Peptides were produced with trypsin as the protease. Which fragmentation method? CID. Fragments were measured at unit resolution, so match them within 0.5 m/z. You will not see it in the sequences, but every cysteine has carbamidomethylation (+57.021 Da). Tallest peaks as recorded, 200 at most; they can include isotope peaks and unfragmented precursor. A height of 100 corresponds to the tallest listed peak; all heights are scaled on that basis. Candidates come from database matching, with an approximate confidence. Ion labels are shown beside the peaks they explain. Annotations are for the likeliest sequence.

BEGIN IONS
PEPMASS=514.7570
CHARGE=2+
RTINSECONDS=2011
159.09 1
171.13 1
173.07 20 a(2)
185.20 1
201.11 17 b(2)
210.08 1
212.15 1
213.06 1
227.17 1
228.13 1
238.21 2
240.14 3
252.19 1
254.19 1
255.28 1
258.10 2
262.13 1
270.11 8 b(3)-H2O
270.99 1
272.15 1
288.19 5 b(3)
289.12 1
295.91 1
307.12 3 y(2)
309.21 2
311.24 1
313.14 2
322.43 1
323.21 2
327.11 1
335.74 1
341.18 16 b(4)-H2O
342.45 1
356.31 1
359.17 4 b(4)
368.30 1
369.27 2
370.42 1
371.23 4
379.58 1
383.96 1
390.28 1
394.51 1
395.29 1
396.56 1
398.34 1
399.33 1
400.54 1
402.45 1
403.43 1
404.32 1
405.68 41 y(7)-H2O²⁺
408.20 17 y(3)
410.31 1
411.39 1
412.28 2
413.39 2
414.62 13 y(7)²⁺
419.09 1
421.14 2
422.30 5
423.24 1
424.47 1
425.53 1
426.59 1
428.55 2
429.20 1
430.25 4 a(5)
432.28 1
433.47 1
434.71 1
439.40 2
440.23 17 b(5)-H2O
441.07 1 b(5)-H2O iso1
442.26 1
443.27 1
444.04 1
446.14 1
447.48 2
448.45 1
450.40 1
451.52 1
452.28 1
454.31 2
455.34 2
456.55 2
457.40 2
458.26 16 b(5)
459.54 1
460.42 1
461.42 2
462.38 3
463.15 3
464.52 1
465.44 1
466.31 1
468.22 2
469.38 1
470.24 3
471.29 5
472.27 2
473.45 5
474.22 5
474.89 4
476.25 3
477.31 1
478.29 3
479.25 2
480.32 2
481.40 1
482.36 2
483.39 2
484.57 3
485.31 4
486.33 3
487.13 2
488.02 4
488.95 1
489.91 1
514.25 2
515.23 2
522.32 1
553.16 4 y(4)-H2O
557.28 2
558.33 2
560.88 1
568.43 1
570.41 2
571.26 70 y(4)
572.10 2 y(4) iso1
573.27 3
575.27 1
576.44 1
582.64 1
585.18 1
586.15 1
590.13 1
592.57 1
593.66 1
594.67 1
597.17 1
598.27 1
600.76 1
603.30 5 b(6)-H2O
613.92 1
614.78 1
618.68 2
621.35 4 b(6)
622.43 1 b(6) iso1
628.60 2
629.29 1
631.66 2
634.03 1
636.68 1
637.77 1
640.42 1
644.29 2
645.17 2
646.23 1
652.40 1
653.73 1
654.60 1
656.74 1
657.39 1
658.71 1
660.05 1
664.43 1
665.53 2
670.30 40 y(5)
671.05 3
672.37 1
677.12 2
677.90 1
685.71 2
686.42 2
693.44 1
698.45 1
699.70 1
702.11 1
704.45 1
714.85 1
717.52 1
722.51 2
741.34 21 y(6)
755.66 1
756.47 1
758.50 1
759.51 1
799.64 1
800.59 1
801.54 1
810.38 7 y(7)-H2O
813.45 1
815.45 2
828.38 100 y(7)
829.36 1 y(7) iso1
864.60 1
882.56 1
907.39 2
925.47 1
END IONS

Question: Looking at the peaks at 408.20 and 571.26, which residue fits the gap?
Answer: For a gap of 163.06, the match is tyrosine (Y), with residue mass 163.06.

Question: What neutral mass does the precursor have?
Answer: Take the m/z, subtract 1.00728, multiply what remains by 2, and you get 1027.499 Da.

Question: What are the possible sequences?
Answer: SLSAVYTCK
Probability correct: 0.99